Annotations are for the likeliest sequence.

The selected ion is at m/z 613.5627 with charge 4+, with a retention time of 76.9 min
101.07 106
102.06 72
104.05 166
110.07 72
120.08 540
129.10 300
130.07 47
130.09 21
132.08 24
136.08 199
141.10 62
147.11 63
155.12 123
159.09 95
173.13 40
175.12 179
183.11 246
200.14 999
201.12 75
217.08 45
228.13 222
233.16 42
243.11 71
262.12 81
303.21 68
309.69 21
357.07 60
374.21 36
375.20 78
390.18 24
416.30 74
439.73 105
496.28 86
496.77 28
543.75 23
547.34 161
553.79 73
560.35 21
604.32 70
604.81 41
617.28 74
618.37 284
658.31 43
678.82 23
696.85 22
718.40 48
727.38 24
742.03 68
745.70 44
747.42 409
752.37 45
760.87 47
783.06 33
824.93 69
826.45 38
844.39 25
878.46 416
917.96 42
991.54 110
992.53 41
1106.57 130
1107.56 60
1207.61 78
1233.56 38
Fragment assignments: y1 at 175.12, y2 at 303.21, y3 at 416.30, y4 at 547.34, y5 at 618.37, y5(2+) at 309.69, y6 at 747.42, y6(2+) at 374.21, y7 at 878.46, y7(2+) at 439.73, y8 at 991.54, y8(2+) at 496.28, y9 at 1106.57, y9(2+) at 553.79, y10 at 1207.61, y10(2+) at 604.32, y12(2+) at 696.85, y13(2+) at 760.87, y14(2+) at 824.93, y15(2+) at 917.96, y18(3+) at 742.03, b2 at 228.13, b3 at 375.20, y13-17(2+) at 752.37, b14-17(2+) at 844.39, a2 at 200.14, internal TD at 217.08, internal NQ at 243.11, internal FN at 262.12, internal FNQ at 390.18, immonium Q at 101.07, immonium E at 102.06, immonium M at 104.05, immonium F at 120.08, immonium W at 159.09
Rank 1: NLFNQWKQNATDIMEAMLKR
Confidence: 99%
PTMs: none
Formula: C107H171N31O31S2
Error: +0.7 ppm
Backbone bonds with an ion: 16 of 19
Observed mass: 2450.222 Da

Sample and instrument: The sample was sourced from Homo sapiens. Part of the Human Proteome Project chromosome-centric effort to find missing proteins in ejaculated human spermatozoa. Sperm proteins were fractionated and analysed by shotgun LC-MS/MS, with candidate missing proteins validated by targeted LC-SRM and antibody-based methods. Sample conditions: material: ejaculated spermatozoa. For digestion, trypsin was used. Tandem mass spectra were obtained by HCD.